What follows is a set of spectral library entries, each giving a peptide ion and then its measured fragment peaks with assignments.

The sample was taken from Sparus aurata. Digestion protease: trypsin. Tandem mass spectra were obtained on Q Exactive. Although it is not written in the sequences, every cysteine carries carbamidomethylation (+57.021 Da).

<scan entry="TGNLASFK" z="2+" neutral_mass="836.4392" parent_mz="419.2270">
<masses>58.478 58.857 60.045 61.157 69.263 70.066 71.086 72.081 73.863 74.061 84.045 84.081 86.097 87.056 87.356 89.153 102.055 110.071 116.071 120.081 128.902 129.102 129.919 130.086 131.081 136.076 145.834 147.112 149.023 159.076 161.092 196.547 204.134 207.112 273.119 275.171 294.181 300.972 312.555 381.212 388.255 565.334 726.553</masses>
<heights>6.46 6.45 7.84 6.59 7.59 14.84 9.06 16.98 6.81 100.00 19.46 17.53 50.24 19.30 6.70 6.32 8.36 22.63 15.78 28.91 6.40 20.43 6.46 15.39 15.50 7.82 7.37 18.73 14.39 26.66 17.14 10.41 13.53 7.43 13.57 7.82 9.37 7.24 6.53 18.98 6.84 9.25 8.83</heights>
<ann>"" "" "imm S" "" "" "" "" "" "" "a1" "" "imm K-NH3" "imm L/I" "imm N" "" "" "" "" "" "imm F" "" "y1-H2O" "" "y1-NH3" "a2" "" "" "y1" "" "b2" "" "" "" "" "b3" "" "y2" "" "" "y3" "" "y5" ""</ann>
</scan>
Assignment confidence: secure, 99%